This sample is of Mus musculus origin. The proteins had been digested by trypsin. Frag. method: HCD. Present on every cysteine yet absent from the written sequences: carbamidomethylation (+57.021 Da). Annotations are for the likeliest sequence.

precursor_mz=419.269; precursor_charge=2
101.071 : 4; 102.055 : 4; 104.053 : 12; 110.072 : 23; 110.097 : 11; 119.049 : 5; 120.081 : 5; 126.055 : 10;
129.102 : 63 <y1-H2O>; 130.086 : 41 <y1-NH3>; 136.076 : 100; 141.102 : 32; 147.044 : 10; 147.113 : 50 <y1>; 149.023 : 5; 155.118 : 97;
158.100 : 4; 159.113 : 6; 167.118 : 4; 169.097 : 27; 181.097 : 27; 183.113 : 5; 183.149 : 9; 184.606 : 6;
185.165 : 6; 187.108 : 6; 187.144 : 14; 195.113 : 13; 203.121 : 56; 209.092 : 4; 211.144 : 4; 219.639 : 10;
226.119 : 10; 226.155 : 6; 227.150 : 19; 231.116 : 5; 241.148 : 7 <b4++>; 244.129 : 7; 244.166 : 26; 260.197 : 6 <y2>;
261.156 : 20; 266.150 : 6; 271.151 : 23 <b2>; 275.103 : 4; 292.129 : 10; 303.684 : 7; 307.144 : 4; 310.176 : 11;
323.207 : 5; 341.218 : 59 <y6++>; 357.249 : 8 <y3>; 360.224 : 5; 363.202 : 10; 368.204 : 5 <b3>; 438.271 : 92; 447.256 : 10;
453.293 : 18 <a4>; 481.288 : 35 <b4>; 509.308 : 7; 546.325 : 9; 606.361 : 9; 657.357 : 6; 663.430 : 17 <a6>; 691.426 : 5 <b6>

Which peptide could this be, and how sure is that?
RNPLPLK
ID confidence: 95%

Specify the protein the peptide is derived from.
Protein NYNRIN (Nynrin, Q5DTZ0), residues 409 to 415; it is shared, with other genes numbering 1.

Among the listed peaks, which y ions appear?
y1, y2, y3 and y6.